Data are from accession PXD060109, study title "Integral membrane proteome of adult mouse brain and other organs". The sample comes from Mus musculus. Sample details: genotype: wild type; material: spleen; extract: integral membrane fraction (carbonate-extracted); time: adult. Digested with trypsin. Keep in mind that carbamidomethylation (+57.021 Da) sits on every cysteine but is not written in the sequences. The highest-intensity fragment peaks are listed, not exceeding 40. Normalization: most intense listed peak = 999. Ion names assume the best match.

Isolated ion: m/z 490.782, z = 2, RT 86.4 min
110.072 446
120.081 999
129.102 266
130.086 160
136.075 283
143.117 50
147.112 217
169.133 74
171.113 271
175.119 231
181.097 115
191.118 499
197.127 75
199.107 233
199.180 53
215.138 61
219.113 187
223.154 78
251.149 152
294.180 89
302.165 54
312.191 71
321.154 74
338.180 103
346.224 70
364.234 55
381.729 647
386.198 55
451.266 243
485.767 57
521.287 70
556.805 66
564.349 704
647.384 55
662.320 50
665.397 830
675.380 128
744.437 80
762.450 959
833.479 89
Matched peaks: y1 175.119, y2 338.180, y3 451.266, y4 564.349, y5 665.397, y6 762.450, y6++ 381.729, b2 219.113, y2-NH3 321.154, y5-H2O 647.384, y6-H2O 744.437, a2 191.118, internal PT-CO 171.113, internal PT-H2O 181.097, internal TL-H2O 197.127, internal PT 199.107, internal TL 215.138, internal PTL-H2O 294.180, internal PTL 312.191, imm F 120.081, imm Y 136.075
Candidate: FAPTLIYR
Estimated confidence: 0.99
Modified residues: none | Elemental formula: C48H73N11O11 | Calculated monoisotopic mass: 979.5491 Da | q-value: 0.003 | Protein's organism: Mus musculus | Measured neutral mass: 979.549 Da